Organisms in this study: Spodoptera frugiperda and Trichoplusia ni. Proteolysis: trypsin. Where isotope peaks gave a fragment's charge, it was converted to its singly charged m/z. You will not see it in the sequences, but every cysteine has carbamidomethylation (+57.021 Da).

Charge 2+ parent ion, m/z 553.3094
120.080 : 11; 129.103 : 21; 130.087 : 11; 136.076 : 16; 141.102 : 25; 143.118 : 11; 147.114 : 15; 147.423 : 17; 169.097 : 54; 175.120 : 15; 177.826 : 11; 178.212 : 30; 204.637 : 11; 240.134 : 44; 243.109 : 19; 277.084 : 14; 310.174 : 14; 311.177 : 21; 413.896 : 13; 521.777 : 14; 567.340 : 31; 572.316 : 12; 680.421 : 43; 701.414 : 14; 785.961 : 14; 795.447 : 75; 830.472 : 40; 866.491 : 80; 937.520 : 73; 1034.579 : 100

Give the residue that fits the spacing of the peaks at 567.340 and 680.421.
gap=113.081; residue=leucine or isoleucine (L/I); residue mass=113.084

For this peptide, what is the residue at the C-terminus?
R, arginine.

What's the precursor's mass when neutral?
Neutral mass: 1104.604 Da; formula: (m/z − 1.00728) × 2.

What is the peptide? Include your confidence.
- APAAN[+0.9840]LAHALR - 99%

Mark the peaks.
1034.58 y10 | 866.49 y8 | 795.45 y7 | 937.52 y9 | 169.10 b2 | 240.13 b3 | 680.42 y6 | 567.34 y5 | 141.10 a2 | 311.18 b4 | 175.12 y1

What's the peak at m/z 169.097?
m/z 169.097, ion b2, the first 2 residues (AP), charge 1+.

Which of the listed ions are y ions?
y1, y5, y6, y7, y8, y9 and y10.